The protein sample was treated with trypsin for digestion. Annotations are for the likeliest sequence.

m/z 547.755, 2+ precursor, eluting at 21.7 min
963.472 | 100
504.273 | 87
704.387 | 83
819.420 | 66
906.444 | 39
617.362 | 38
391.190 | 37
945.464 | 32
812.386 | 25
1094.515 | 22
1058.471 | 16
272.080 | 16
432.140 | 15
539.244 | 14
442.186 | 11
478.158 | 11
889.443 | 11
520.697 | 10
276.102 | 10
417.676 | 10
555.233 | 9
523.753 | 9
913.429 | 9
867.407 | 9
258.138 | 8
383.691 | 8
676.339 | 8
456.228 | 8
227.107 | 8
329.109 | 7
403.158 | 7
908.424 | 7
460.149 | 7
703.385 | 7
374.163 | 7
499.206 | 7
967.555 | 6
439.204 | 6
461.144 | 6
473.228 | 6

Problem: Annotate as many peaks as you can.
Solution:
* 391.19 = y3 +SER
* 504.27 = y4 +L
* 617.36 = y5 +I
* 704.39 = y6 +S
* 819.42 = y7 +D
* 906.44 = y8 +S
* 963.47 = y9 +G
* 276.10 = b3 +MGS
* 478.16 = b5 +DS
* 374.16 = y3-NH3
* 889.44 = y8-NH3
* 945.46 = y9-H2O
* 473.23 = y9-H2O^2
* 460.15 = b5-H2O
* 539.24 = precursor-NH3^2
* 1094.52 = precursor

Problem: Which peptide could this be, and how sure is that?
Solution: MGSDSILSER (secure)

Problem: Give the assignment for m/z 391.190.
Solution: The peak at m/z 391.190 is the ion y3, which here means the last 3 residues (SER), charge 1+.